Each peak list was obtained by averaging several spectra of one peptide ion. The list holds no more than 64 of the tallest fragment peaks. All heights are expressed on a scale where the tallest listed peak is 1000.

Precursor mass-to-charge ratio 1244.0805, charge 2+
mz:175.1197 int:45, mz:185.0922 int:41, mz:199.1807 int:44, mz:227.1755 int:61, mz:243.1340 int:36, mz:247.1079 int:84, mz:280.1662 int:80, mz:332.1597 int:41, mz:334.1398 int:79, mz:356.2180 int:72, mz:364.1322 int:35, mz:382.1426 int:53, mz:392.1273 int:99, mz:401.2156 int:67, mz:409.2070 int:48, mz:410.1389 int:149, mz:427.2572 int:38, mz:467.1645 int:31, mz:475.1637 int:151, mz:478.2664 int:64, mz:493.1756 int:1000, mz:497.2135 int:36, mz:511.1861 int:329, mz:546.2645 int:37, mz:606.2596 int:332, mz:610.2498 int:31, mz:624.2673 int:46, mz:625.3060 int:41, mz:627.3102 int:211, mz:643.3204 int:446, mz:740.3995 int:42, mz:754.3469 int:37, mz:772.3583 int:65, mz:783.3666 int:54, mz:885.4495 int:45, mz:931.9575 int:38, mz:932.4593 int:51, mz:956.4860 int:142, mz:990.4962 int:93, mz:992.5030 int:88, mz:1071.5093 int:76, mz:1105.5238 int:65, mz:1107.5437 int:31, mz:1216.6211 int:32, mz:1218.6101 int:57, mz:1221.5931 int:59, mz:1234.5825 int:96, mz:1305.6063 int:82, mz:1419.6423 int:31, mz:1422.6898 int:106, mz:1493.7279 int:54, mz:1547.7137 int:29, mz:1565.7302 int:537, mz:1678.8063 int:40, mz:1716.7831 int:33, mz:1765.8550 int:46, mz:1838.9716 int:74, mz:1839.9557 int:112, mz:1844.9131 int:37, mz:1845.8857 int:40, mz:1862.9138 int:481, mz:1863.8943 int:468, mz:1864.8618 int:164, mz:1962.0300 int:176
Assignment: MSY[Nitrosyl]TLPSLPYAYDALEPHFDK
Conf.: 99%
Calculated mass: 2486.1464 Da
Matched intensity: 41%
Bond coverage: 13 of 20
Protein match: Superoxide dismutase [Mn] (sodA, P00448)
Protein positions: 1-21
Ions assigned:
- 332.1597: internal PYA
- 409.2070: y3
- 497.2135: internal PHFD
- 546.2645: y4
- 610.2498: internal PYAYD
- 625.3060: y5-H2O
- 643.3204: y5
- 754.3469: y6-H2O
- 772.3583: y6
- 783.3666: y13++
- 885.4495: y7
- 931.9575: y16++
- 932.4593: y16++ 13C
- 956.4860: y8
- 1071.5093: y9
- 1234.5825: y10
- 1305.6063: y11
- 1547.7137: y13-H2O
- 1565.7302: y13
- 1678.8063: y14
- 1765.8550: y15
- 1845.8857: y16-NH3
- 1862.9138: y16
- 1863.8943: y16 13C

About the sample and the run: The analysed material came from Escherichia coli. The peptide ions were fragmented by HCD.